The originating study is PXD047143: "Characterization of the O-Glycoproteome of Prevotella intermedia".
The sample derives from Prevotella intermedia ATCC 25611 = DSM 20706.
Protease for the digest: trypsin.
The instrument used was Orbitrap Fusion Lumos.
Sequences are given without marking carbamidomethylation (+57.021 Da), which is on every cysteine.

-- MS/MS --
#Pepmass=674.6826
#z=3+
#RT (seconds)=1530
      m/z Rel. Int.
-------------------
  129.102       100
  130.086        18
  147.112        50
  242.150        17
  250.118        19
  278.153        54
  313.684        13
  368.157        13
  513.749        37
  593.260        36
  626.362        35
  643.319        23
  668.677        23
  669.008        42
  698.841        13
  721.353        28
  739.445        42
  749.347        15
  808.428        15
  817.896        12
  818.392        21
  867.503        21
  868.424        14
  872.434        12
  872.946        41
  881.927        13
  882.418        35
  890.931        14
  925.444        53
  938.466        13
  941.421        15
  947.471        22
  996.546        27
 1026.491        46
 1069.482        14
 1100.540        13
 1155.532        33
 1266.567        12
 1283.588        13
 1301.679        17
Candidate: KLQQQLQETGFKGEEMK
How sure: near certain
Modifications: none
Mass error: +0.4 ppm
Explained intensity: 88%
Cleavages seen: 13 of 16
Neutral mass: 2021.026 Da
Order taken from the database: G13-E14
Peak labels: y1-H2O 129.102 | y2 278.153 | y8 925.444 | y1 147.112 | y9 1026.491 | precursor-NH3³⁺ 669.008 | b6 739.445 | b15²⁺ 872.946 | y9²⁺ 513.749 | y5 593.260 | y15-NH3²⁺ 882.418 | b5 626.362 | y10 1155.532 | y6 721.353 | b8 996.546 | precursor-H2O³⁺ 668.677 | y16²⁺ 947.471 | y14-NH3²⁺ 818.392 | b7 867.503 | y1-NH3 130.086 | internal LQ 242.150 | b11 1301.679 | b14²⁺ 808.428 | y7 868.424 | y15²⁺ 890.931 | b16²⁺ 938.466 | y15-H2O²⁺ 881.927 | b5²⁺ 313.684 | y12²⁺ 698.841 | y11 1283.588 | y14-H2O²⁺ 817.896 | y11-NH3 1266.567